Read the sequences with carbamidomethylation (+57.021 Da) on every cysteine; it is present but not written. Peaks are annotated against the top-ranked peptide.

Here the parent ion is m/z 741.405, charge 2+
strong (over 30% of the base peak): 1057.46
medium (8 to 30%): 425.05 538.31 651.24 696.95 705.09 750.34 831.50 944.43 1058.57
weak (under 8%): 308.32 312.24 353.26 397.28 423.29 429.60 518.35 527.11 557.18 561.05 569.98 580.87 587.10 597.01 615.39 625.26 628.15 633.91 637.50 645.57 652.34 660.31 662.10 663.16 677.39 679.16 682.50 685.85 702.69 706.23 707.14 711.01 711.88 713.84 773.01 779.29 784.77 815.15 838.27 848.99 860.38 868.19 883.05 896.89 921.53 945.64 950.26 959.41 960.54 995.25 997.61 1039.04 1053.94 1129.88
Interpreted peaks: 353.26 -> y3, 538.31 -> y5, 651.24 -> y6, 750.34 -> y7, 1057.46 -> y10, 312.24 -> b3, 425.05 -> b4, 831.50 -> b8, 944.43 -> b9, 397.28 -> a4, 652.34 -> y6 isotope, 1058.57 -> y10 isotope
Best match: DVPLPPIVLGQYGN, probability 99%
Modifications: none
Chemical formula: C69H108N16O20
Monoisotopic mass: 1480.7926 Da
Share of listed intensity explained: 50%
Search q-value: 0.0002
Organism: Schizosaccharomyces pombe
Precursor neutral mass: 1480.795 Da

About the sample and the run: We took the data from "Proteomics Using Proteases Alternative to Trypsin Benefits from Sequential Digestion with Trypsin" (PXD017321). Sample species: Schizosaccharomyces pombe OY26. Cells lysed in RIPA with protease inhibitors, short in-gel run on 4-12% Bis-Tris gel, reduction/alkylation, in-gel digestion (AspN or GluC, 16 h), C18 StageTip desalting; nanoLC C18 110 min gradient, Orbitrap Elite, top-20 CID in ion trap. Conditions of this sample: strain: oy26; material: whole cell lysate; extract: in-gel digest with AspN. The digestion used Asp-N. The fragmentation method was CID, and the measurements were made on LTQ Orbitrap Elite. Fragments were measured at unit resolution, so match them within 0.5 m/z.